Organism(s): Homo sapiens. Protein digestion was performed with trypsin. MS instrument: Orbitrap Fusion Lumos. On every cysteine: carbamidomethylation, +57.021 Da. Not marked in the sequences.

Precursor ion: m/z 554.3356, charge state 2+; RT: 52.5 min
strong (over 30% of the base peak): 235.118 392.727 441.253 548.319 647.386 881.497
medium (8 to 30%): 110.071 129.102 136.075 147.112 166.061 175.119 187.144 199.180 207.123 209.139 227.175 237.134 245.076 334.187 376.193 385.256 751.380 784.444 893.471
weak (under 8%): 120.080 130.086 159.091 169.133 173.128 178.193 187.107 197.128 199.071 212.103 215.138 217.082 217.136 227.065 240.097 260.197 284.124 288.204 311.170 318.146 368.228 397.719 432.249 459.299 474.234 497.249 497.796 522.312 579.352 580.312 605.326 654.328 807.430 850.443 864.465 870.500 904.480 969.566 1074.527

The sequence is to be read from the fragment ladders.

The uncharged mass of the precursor at m/z 554.3356 (2+) is 1106.657 Da.

The y ions, taken from the C-terminus, build up from water plus a proton (19.018):
y1 175.119: +156.101 = R
y2 288.204: +113.085 = L/I
y3 385.256: +97.052 = P
y4 548.319: +163.063 = Y
y5 647.386: +99.067 = V
y6 784.444: +137.058 = H
y7 881.497: +97.053 = P
Between the last y ion and the whole peptide (MH+): 226.17 = perhaps L/I + L/I

Putting the steps together: <gap 226.17>PHVYPLR. This is not a full sequence. I and L are not distinguished.

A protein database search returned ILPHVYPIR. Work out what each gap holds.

- IL: calculated 226.168, observed 226.17
Peptide mass: 1106.660 Da (calculated).

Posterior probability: 0.99
Identified fragments: [(175.119, "y1 +R"), (288.204, "y2 +I"), (385.256, "y3 +P"), (548.319, "y4 +Y"), (647.386, "y5 +V"), (784.444, "y6 +H"), (392.727, "y6 2+"), (881.497, "y7 +P"), (441.253, "y7 2+"), (497.796, "y8 2+ +L"), (227.175, "b2 +IL"), (368.228, "y3-NH3"), (864.465, "y7-NH3"), (199.180, "a2"), (207.123, "int(PH-CO)"), (209.139, "int(HV-CO)"), (235.118, "int(PH)"), (237.134, "int(HV)"), (334.187, "int(PHV)"), (497.249, "int(PHVY)"), (110.071, "immonium H"), (136.075, "immonium Y")]